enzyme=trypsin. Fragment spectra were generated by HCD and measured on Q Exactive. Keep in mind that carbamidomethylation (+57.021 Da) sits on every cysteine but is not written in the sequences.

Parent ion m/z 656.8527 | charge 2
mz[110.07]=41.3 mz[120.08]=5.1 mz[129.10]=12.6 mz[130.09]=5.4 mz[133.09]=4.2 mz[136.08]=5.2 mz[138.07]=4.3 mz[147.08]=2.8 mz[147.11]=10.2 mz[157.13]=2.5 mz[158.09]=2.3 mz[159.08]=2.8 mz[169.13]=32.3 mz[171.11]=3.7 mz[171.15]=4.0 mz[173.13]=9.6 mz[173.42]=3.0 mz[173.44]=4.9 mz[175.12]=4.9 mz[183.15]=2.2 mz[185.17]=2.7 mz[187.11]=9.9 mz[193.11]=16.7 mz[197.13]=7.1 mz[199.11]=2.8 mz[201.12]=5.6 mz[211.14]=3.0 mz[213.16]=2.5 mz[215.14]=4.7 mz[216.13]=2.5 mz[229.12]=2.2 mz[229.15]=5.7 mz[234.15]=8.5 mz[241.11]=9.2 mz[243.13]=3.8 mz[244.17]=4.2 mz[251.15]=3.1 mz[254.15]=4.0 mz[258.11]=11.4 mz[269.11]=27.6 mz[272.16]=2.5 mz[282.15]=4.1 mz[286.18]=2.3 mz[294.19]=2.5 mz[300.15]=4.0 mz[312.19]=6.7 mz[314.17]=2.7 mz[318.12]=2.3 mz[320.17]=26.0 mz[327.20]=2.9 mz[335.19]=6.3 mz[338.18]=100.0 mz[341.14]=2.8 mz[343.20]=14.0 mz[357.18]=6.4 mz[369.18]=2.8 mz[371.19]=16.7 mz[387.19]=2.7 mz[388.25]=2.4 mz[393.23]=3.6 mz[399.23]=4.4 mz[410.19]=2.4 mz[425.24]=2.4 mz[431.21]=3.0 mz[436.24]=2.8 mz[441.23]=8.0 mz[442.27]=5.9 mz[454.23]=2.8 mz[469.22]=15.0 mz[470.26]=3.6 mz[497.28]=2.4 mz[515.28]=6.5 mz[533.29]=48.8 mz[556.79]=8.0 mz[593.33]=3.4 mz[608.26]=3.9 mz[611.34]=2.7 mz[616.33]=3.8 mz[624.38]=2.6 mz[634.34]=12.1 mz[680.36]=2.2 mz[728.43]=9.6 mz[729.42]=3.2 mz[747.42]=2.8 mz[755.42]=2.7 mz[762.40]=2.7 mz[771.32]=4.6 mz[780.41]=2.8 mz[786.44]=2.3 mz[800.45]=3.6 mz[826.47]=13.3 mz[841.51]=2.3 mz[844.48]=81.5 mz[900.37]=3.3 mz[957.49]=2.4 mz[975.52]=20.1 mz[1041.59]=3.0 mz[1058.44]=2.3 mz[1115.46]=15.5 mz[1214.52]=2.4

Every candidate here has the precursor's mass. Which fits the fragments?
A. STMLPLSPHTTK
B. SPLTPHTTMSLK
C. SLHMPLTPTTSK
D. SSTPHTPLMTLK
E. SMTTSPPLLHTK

Answer: C
Count the b and y ions that match: 1 for A, 3 for B, 14 for C, 1 for D and 1 for E.

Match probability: 0.99
Assigned peaks: y1 = 147.11; y2 = 234.15; y3 = 335.19; y4 = 436.24; y5 = 533.29; y6 = 634.34; y7 = 747.42; y8 = 844.48; y9 = 975.52; y10²⁺ = 556.79; b2 = 201.12; b3 = 338.18; b4 = 469.22; b7 = 780.41; y1-H2O = 129.10; y1-NH3 = 130.09; y2-H2O = 216.13; y5-H2O = 515.28; y6-H2O = 616.33; y7-H2O = 729.42; y8-H2O = 826.47; b3-H2O = 320.17; b7-H2O = 762.40; a2 = 173.13; a4 = 441.23; internal TP-CO = 171.11; internal PL-CO = 183.15; internal LT-H2O = 197.13; internal TP = 199.11; internal PL = 211.14; internal LT = 215.14; internal HM-CO = 241.11; internal LH = 251.15; internal HM = 269.11; internal TPT-H2O = 282.15; internal TPT = 300.15; internal PLT = 312.19; internal PTTS = 387.19; internal PLTPTT = 611.34; H immonium = 110.07